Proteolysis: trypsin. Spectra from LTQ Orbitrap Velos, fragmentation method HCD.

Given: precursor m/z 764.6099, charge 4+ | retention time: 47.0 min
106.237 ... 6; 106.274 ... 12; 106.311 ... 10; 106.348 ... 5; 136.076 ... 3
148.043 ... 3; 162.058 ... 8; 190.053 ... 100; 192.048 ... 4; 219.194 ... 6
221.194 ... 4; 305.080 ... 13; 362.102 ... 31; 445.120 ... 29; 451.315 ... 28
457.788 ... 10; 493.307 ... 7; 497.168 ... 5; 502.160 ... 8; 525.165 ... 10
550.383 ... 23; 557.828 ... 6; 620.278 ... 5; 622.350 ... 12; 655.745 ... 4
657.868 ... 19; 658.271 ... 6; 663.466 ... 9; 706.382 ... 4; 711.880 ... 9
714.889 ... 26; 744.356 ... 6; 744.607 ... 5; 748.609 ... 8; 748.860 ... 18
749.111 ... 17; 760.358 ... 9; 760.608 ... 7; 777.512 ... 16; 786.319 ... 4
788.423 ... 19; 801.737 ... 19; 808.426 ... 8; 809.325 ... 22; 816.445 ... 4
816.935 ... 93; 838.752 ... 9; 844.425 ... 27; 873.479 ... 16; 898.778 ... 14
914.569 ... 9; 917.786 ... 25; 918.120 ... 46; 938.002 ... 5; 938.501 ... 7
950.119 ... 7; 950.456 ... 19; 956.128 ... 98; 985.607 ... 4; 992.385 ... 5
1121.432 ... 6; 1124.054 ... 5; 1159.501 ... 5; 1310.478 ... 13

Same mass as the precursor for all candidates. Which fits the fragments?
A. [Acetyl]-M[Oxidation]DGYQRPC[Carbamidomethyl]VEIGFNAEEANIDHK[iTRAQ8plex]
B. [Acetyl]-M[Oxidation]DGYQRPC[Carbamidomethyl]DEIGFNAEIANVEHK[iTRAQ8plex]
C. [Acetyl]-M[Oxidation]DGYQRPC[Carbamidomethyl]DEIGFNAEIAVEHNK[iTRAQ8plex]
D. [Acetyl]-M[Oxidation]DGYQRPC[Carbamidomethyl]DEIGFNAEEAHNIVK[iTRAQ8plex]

D = [Acetyl]-M[Oxidation]DGYQRPC[Carbamidomethyl]DEIGFNAEEAHNIVK[iTRAQ8plex].

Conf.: 99%
Marked peaks: b1+ = 190.053, y22+++ = 956.128, y12++ = 816.935, y21+++ isotope = 918.120, b3+ = 362.102, y1+ = 451.315, y19+++ = 844.425, y10++ = 714.889, y21+++ = 917.786, y2+ = 550.383, b6+ = 809.325, y11++ = 788.423, y9++ = 657.868, y18+++ = 801.737, prec-CH4SO++++ isotope = 748.860, prec-CH4SO++++ 2nd isotope = 749.111, y4+ = 777.512, y13++ = 873.479, y20+++ = 898.778, b2+ = 305.080, b10+ = 1310.478, y8++ = 622.350, y5++ = 457.788, b4+ = 525.165, prec-NH3++++ = 760.358, y5+ = 914.569, y3+ = 663.466, prec-CH4SO++++ = 748.609, a1+ = 162.058, y12-NH3++ = 808.426, internal PC[Carbamidomethyl]DE = 502.160, prec-NH3++++ isotope = 760.608, y6++ = 493.307, y14++ isotope = 938.501, y7++ = 557.828, y14++ = 938.002, y17++ = 1124.054, a4+ = 497.168, b10++ = 655.745, y6+ = 985.607, y10-NH3++ = 706.382, imm(Y) = 136.076